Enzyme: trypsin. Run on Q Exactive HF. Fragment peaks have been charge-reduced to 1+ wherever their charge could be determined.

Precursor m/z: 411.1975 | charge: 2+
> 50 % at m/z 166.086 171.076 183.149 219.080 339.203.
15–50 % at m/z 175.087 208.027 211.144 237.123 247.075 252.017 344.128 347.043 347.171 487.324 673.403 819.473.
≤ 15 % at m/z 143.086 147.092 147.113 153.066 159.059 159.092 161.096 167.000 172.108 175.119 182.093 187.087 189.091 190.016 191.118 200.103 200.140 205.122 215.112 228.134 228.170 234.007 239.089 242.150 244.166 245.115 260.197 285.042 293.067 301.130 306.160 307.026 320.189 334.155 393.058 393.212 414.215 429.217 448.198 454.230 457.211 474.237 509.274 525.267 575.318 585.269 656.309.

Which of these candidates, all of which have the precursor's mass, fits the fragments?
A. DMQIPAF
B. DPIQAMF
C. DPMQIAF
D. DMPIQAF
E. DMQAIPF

D, DMPIQAF.

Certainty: fairly confident
Peak identities: [(166.086, "y1"), (219.080, "a2"), (237.123, "y2"), (247.075, "b2"), (339.203, "int(PIQ)"), (344.128, "b3"), (347.171, "y3-H2O"), (429.217, "a4"), (457.211, "b4"), (575.318, "y5"), (585.269, "b5"), (656.309, "b6")]